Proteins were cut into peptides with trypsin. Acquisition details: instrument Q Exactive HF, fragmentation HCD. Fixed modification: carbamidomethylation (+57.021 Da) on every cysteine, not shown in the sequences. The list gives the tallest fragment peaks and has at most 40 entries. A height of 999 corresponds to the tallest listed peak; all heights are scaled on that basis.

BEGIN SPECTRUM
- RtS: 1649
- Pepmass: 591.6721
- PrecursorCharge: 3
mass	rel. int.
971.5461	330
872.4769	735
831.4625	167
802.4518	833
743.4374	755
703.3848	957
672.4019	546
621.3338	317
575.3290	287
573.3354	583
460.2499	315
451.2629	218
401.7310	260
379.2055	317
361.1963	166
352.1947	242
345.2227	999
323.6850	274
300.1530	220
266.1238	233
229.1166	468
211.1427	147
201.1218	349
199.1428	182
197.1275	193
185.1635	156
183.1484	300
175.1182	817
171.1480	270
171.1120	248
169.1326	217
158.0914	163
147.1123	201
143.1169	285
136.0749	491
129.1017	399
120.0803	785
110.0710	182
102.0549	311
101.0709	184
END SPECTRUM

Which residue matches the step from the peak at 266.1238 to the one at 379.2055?
Difference 113.0817, in line with leucine or isoleucine (L/I) (residue mass 113.0841).

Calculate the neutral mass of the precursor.
In daltons, 1771.994, from (m/z − 1.00728) × 3.

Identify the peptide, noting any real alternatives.
HQLPVAGVVEAVIDGIR
Certainty: 99%
Alternatives: none in contention

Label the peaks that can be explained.
175.1182 -> y1+ | 345.2227 -> y3+ | 460.2499 -> y4+ | 573.3354 -> y5+ | 672.4019 -> y6+ | 743.4374 -> y7+ | 872.4769 -> y8+ | 971.5461 -> y9+ | 266.1238 -> b2+ | 379.2055 -> b3+ | 575.3290 -> b5+ | 323.6850 -> b6++ | 703.3848 -> b7+ | 352.1947 -> b7++ | 802.4518 -> b8+ | 401.7310 -> b8++ | 451.2629 -> b9++ | 158.0914 -> y1-NH3+ | 361.1963 -> b3-H2O+ | 143.1169 -> int. VA-CO | 169.1326 -> int. PV-CO | 171.1120 -> int. VA | 171.1480 -> int. VV-CO | 183.1484 -> int. LP-CO | 197.1275 -> int. PV | 199.1428 -> int. VV | 201.1218 -> int. VE-CO | 211.1427 -> int. LP | 229.1166 -> int. VE | 300.1530 -> int. VEA | 101.0709 -> imm. Q | 102.0549 -> imm. E | 110.0710 -> imm. H